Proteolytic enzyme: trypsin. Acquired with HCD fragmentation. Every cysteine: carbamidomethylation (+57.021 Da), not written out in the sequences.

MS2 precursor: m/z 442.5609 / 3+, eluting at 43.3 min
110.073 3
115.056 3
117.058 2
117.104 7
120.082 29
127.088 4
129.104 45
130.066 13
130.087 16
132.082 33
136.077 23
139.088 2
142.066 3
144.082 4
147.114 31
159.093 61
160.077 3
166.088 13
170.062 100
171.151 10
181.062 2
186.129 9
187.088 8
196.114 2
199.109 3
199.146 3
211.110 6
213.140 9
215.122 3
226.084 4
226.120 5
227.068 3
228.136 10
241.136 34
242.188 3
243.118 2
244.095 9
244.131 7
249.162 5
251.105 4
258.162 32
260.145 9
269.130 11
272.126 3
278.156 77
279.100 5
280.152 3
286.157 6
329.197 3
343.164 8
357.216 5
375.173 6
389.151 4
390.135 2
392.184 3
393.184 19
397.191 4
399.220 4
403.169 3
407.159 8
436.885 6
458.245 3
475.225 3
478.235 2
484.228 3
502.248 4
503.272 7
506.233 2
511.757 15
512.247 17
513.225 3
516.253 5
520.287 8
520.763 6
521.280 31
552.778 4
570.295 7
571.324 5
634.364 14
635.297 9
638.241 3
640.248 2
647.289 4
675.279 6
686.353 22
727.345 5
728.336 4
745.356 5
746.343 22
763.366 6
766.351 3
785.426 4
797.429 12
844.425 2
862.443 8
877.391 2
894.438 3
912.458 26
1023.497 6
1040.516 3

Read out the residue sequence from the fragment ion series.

From precursor m/z 442.5609 and charge 3+, the neutral mass comes to 1324.661 Da.

y ladder, read from the C-terminal end, beginning with water plus a proton (19.018):
y1 147.114: +128.096 = K
y2 278.156: +131.042 = M
y3 393.184: +115.028 = D
y4 521.280: +128.096 = K
y5 634.364: +113.084 = L/I
y6 797.429: +163.065 = Y
y7 912.458: +115.029 = D
y8 1040.516: +128.058 = Q
Interval from the last y ion to the full peptide (MH+): 285.15 = a gap (could be E + R, or V + W, in either order)

Combined: <285.15>QDYLKDMK. These steps give only the mass of each gap. Mass does not tell L from I, so L stands for either.

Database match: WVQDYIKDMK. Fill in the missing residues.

The gap of 285.15 is WV, calculated 285.148.
Calculated mass 1324.649 Da; observed 1324.661 Da.

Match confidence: very high, 99%
Explained peaks: y1-H2O 129.10, y1-NH3 130.09, immonium Y 136.08, y1 147.11, immonium W 159.09, VQ internal 228.14, IK internal 242.19, QD internal 244.10, KD internal 244.13, DY-CO internal 251.11, a2 258.16, y2-H2O 260.15, y2 278.16, DY internal 279.10, b2 286.16, VQD internal 343.16, IKD internal 357.22, y3-H2O 375.17, DYI internal 392.18, y3 393.18, b3-NH3 397.19, y6^2+ 399.22, QDY internal 407.16, parent-NH3^3+ 436.89, b7-H2O^2+ 458.25, y4-H2O 503.27, VQDY internal 506.23, y8-H2O^2+ 511.76, y8-NH3^2+ 512.25, b8-NH3^2+ 516.25, y8^2+ 520.76, y4 521.28, y9^2+ 570.30, y5 634.36, b5-NH3 675.28, y6 797.43, y7 912.46, y8-NH3 1023.50, y8 1040.52